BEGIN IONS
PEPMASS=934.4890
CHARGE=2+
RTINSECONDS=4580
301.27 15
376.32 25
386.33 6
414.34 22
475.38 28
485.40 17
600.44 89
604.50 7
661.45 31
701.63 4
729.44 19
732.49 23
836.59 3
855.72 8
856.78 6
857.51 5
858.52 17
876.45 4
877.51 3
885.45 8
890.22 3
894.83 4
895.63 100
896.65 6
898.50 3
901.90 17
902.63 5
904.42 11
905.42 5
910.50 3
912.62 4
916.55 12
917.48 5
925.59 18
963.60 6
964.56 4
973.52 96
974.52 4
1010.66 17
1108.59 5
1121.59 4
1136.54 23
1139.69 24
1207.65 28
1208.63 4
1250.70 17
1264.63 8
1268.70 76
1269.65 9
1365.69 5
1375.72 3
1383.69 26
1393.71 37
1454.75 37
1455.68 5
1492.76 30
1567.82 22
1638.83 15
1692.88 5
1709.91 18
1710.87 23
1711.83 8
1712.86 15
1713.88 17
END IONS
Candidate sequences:
1) [+229.1629]-AIADEEDYAGEVK[+229.1629] | 0.99
Mods: a TMT 6/10/11-plex tag on the N-terminus and a TMT 6/10/11-plex tag on K13
Share of listed intensity explained: 80%
Backbone bonds with an ion: 12 of 12
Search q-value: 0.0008
Species: Homo sapiens
Termini: one end was not made by the enzyme
Fragment matches: 301.27 b1 | 376.32 y1 | 386.33 a2 | 414.34 b2 | 475.38 y2 | 485.40 b3 | 600.44 b4 | 604.50 y3 | 661.45 y4 | 729.44 b5 | 732.49 y5 | 858.52 b6 | 895.63 y6 | 896.65 y6 isotope | 925.59 prec-H2O^2+ | 973.52 b7 | 974.52 b7 isotope | 1010.66 y7 | 1108.59 a8 | 1121.59 y8-H2O | 1136.54 b8 | 1139.69 y8 | 1207.65 b9 | 1208.63 b9 isotope | 1250.70 y9-H2O | 1264.63 b10 | 1268.70 y9 | 1269.65 y9 isotope | 1375.72 b11-H2O | 1383.69 y10 | 1393.71 b11 | 1454.75 y11 | 1455.68 y11 isotope | 1492.76 b12 | 1567.82 y12

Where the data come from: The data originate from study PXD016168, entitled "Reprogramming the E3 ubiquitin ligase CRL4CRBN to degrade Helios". Taxon: Homo sapiens. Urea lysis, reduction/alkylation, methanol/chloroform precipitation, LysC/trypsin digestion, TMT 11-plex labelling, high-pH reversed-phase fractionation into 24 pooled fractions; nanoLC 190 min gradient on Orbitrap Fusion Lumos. Experimental condition: run type: fraction series; strain: Jurkat; material: cells; health: T-cell acute lymphoblastic leukemia cell line; time: 4 hours; tmt channels: vehicle (DMSO) x3, ALV1 1 µM, ALV2 1 µM; fraction: 23. Cleavage enzyme: trypsin. Acquired on Orbitrap Fusion Lumos with CID. Expect fragment mass errors of up to 0.5 m/z.